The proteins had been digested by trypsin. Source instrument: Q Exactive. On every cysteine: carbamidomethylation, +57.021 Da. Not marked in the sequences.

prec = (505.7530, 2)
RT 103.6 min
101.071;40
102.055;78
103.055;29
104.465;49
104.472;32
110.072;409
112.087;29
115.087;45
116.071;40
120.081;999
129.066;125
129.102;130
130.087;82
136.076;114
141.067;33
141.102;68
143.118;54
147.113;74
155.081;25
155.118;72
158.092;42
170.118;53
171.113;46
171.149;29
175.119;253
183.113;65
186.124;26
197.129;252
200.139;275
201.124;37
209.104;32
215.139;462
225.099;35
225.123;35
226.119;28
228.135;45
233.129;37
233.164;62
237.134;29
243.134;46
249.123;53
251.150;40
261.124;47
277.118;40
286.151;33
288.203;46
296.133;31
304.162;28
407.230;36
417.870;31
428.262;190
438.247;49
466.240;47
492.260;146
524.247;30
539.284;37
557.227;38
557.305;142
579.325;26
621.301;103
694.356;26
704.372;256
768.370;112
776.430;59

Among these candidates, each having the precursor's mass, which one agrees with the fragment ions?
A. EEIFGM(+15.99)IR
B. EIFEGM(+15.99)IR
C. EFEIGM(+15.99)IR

Answer: B

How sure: secure
Matched peaks:
  102.055 a1
  112.087 imm. R-NH3
  120.081 imm. F
  158.092 y1-NH3
  175.119 y1
  215.139 a2
  225.123 b2-H2O
  243.134 b2
  288.203 y2
  428.262 y4-CH4SO
  492.260 y4
  557.305 y5-CH4SO
  621.301 y5
  704.372 y6-CH4SO
  768.370 y6